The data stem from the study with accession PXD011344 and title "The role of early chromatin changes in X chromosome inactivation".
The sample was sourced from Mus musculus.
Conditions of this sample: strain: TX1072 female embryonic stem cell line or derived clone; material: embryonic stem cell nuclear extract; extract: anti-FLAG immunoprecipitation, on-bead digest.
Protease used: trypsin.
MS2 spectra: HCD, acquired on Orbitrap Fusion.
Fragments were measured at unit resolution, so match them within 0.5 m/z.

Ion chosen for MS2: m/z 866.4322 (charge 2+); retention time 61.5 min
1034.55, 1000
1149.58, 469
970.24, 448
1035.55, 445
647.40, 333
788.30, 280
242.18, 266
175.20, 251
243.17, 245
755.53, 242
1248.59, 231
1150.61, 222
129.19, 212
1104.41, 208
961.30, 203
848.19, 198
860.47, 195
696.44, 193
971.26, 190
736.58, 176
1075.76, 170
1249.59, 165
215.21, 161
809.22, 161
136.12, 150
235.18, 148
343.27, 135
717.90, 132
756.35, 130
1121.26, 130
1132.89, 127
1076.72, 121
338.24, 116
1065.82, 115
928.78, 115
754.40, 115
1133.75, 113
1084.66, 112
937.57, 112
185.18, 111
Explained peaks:
1034.55 → y12+
1149.58 → y13+
1035.55 → y12+ iso1
243.17 → b2+
1248.59 → y14+
1150.61 → y13+ iso1
129.19 → y1-H2O+
696.44 → y8+
736.58 → y16-H2O++
1249.59 → y14+ iso1
215.21 → a2+
338.24 → b3-H2O+
937.57 → y11+
First choice: ELLQVDPGALSGGSCGTK
Assignment confidence: fairly high, 90%
Alternatives: none in contention
Mods: none | Mass error: -0.6 ppm | Share of listed intensity explained: 43% | Cleavages seen: 6 of 17 | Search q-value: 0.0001 | Organism: Mus musculus | Measured neutral mass: 1730.850 Da | Residues the ladder does not order: E1-L2, L3-Q4, G8-L10, S11-K18